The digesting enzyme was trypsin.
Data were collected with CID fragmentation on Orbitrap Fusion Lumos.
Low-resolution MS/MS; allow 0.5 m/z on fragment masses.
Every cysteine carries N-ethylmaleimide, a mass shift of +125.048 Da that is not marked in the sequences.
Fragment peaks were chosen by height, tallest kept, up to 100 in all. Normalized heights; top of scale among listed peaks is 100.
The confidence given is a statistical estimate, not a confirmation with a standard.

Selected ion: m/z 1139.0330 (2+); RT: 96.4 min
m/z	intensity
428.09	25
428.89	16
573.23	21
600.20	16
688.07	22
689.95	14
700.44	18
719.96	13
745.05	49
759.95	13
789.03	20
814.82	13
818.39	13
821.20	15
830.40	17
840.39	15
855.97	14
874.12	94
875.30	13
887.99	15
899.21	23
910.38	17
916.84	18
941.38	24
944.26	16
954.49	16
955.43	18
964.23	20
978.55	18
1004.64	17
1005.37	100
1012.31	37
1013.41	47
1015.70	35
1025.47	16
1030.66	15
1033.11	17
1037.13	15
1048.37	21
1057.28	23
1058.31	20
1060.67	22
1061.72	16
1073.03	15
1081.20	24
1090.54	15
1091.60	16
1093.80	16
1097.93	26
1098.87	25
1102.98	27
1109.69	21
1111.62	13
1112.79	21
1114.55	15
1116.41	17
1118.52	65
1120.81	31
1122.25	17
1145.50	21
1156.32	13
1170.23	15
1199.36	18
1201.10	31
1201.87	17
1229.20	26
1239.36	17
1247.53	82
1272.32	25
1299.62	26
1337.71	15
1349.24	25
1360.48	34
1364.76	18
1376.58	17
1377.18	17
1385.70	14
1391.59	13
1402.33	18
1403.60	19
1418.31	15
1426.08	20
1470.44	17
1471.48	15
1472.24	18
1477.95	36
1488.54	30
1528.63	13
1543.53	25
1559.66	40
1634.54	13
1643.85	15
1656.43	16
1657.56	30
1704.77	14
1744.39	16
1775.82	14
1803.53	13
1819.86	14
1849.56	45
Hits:
1) ESVADSEAQIELMEGDVEGIR [99%]
Modified residues: none
Chemical formula: C93H153N25O39S
Calculated mass: 2276.0478 Da
Share of listed intensity explained: 31%
Precursor neutral mass: 2276.051 Da
Peak labels: 573.23 is y5 | 688.07 is y6 | 874.12 is y8 | 1005.37 is y9 | 1118.52 is y10 | 1247.53 is y11 | 1360.48 is y12 | 1488.54 is y13 | 1559.66 is y14 | 1775.82 is y16 | 789.03 is b8 | 1272.32 is b12 | 1403.60 is b13 | 1803.53 is b17 | 899.21 is b9-18 | 1012.31 is b10-18 | 745.05 is y7 or y13^2 | 875.30 is y8 iso1